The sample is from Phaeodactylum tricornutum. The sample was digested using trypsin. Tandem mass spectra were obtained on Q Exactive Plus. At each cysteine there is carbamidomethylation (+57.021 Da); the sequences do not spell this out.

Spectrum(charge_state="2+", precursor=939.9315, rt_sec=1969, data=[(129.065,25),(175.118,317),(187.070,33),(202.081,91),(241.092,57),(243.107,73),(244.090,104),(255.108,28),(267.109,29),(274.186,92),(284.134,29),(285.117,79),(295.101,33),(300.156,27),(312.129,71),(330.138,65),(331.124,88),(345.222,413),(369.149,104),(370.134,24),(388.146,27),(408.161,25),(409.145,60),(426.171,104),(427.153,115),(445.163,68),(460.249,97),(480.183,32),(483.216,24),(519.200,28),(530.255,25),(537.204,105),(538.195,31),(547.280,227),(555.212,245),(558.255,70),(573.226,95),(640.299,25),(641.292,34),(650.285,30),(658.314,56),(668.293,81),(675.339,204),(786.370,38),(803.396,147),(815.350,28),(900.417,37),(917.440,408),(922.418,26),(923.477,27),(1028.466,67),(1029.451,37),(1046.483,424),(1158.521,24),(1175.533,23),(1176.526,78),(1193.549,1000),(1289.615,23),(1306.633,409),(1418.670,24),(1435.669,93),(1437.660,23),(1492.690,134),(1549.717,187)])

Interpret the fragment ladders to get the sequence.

The precursor ion at m/z 939.9315 carries charge 2+, so its neutral mass is 1877.848 Da.

Stepping through the y ions from the C-terminus, beginning from water plus a proton (19.018):
y1 175.118: +156.100 = R
y2 274.186: +99.068 = V
y3 345.222: +71.036 = A
y4 460.249: +115.027 = D
y5 547.280: +87.031 = S
y6 675.339: +128.059 = Q
y7 803.396: +128.057 = Q
y8 917.440: +114.044 = N
y9 1046.483: +129.043 = E
y10 1193.549: +147.066 = F
y11 1306.633: +113.084 = L/I
y12 1435.669: +129.036 = E
y13 1492.690: +57.021 = G
y14 1549.717: +57.027 = G
MH+ - last y ion: 329.14 = an unresolved gap

b ladder, starting at 1.007 for a proton, read from the N-terminus:
b ion 129.065: +128.058 = tentatively Q, or A + G, order unknown
b ion 243.107: +114.042 = a gap consistent with N, or G + G
b ion 330.138: +87.031 = S
b ion 573.226: +243.088 = tentatively D + Q, or E + N, or G + W, order unknown

From these steps alone: <gap 128.058><gap 114.042>SGGELFENQQSDAVR. L is written for L/I.

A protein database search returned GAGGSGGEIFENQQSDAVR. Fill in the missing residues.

GA accounts for the 128.058 gap (calc. 128.059).
GG accounts for the 114.042 gap (calc. 114.043).
Peptide mass: 1877.850 Da (calculated).

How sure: near certain, 99%
Annotation: {"1193.55": "y10", "1046.48": "y9", "345.22": "y3", "1306.63": "y11", "917.44": "y8", "175.12": "y1", "555.21": "b8-H2O", "547.28": "y5", "675.34": "y6", "1549.72": "y14", "803.40": "y7", "1492.69": "y13", "244.09": "EN internal", "426.17": "b7-H2O", "369.15": "b6-H2O", "460.25": "y4", "573.23": "b8", "1435.67": "y12", "274.19": "y2", "202.08": "GGS internal", "331.12": "QSD internal", "668.29": "b9-H2O", "1176.53": "y10-NH3", "243.11": "b4", "312.13": "b5-H2O", "1028.47": "y9-H2O", "330.14": "b5", "658.31": "y6-NH3", "786.37": "y7-NH3", "1029.45": "y9-NH3", "900.42": "y8-NH3", "187.07": "GE internal", "300.16": "GEI internal", "129.07": "b2", "530.26": "y5-NH3", "1175.53": "y10-H2O", "1289.62": "y11-NH3"}